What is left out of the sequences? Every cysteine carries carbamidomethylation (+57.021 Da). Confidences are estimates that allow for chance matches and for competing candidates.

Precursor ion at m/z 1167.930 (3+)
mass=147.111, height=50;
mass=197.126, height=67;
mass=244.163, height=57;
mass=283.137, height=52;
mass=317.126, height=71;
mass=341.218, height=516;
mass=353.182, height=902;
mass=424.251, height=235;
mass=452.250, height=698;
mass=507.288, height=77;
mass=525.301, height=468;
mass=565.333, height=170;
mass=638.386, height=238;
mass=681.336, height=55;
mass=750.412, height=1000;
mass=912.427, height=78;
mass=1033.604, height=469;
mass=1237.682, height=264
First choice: (-17.03)-QLQVINAMIDPDGTLEALNNMGFPNAILPSPPK
Est. probability: 0.90
PTMs: cyclisation to pyroglutamate on the N-terminus
Explained intensity: 98%
Cleavages seen: 11 of 32
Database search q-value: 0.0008
Observed mass: 3500.768 Da
Fragment ions:
- 147.111: y1
- 197.126: a2
- 244.163: y2
- 283.137: internal PNA
- 317.126: internal NAM
- 341.218: y3
- 353.182: b3
- 424.251: a4
- 452.250: b4
- 507.288: y5-H2O
- 525.301: y5
- 565.333: b5
- 638.386: y6
- 750.412: b7
- 1033.604: y10
- 1237.682: y12

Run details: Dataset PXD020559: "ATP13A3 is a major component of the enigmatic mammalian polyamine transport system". This one is from Cricetulus griseus. Recorded for this sample: strain: CHO cells; material: cells; extract: membrane fraction. The proteins underwent trypsin digestion. Spectra were acquired on Q Exactive HF. Peaks come from MaxQuant's processed lists, in which most multiply charged fragments are given as 1+.